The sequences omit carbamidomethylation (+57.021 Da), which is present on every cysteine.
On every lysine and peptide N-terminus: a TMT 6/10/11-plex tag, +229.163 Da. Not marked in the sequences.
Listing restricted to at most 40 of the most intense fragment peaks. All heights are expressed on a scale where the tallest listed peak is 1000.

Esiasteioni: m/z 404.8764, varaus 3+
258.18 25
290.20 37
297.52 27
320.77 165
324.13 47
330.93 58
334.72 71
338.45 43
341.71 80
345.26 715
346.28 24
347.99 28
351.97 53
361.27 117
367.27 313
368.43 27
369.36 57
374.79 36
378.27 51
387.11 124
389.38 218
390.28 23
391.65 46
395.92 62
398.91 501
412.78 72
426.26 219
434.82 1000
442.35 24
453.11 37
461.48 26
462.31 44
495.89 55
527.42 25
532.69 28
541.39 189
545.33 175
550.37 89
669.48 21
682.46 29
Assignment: DWHRPCL
Conf.: 99%
Calculated mass: 1211.6073 Da
Error: +0.1 ppm
Matched intensity: 63%
Bond coverage: 6 of 6
Precursor neutral mass: 1211.607 Da
Assigned peaks: y5++ = 341.71, b1 = 345.26, b6+++ = 361.27, y3 = 389.38, y3 isotope = 390.28, precursor-H2O+++ = 398.91, b4++ = 412.78, y6++ = 434.82, b5++ = 461.48, b6++ = 541.39, y4 = 545.33, y5 = 682.46

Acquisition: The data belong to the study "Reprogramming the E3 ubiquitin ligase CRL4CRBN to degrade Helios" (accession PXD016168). The sample under study is from Homo sapiens. Sample details: run type: fraction series; strain: Jurkat; material: cells; health: T-cell acute lymphoblastic leukemia cell line; time: 4 hours; tmt channels: vehicle (DMSO) x3, ALV1 1 µM, ALV2 1 µM; fraction: 20. Proteins were subjected to digestion with trypsin. Instrument and fragmentation method: Orbitrap Fusion Lumos, CID. The fragment scans are low resolution (about ±0.5 m/z).